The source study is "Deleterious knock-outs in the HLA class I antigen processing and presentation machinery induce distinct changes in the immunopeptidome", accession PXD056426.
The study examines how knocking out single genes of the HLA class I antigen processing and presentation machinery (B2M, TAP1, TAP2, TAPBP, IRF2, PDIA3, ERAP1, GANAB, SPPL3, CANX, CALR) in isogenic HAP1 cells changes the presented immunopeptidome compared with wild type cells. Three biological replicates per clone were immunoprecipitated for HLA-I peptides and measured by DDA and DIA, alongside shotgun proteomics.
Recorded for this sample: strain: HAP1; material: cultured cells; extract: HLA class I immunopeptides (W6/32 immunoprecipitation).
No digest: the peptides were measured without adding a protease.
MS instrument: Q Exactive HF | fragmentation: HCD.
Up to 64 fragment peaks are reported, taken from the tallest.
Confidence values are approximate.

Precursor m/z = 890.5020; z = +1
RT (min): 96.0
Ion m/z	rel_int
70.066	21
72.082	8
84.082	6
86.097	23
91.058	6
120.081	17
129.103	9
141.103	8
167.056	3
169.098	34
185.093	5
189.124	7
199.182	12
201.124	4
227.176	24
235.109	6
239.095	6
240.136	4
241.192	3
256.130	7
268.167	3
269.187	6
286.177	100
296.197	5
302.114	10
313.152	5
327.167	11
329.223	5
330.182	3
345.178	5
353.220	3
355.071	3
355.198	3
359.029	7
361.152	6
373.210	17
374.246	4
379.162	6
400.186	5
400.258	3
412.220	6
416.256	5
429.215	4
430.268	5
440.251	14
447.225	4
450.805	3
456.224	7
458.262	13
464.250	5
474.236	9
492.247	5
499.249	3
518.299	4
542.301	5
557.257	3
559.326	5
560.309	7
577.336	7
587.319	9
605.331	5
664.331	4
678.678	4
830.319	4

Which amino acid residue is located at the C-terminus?
That is valine (V).

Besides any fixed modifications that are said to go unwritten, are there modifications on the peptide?
No, there is none to report.

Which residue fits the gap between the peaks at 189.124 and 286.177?
Spacing 97.053 -> proline (P), residue mass 97.053.

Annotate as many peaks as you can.
y2 189.124, y3 286.177, y4 373.210, y7 664.331, b2 227.176, b3 374.246, b5 518.299, b6 605.331, y3-H2O 268.167, y4-H2O 355.198, y5-H2O 412.220, y6-H2O 499.249, b6-H2O 587.319, a2 199.182, a6 577.336, internal PA-CO 141.103, internal PA 169.098, internal SP 185.093, internal FS 235.109, internal SPA 256.130, internal GSPA 313.152, internal FSGS 379.162, P immonium 70.066, V immonium 72.082, L/I immonium 86.097, F immonium 120.081

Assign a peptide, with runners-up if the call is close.
LLFSGSPAV - 0.99

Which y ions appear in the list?
y2, y3, y4 and y7.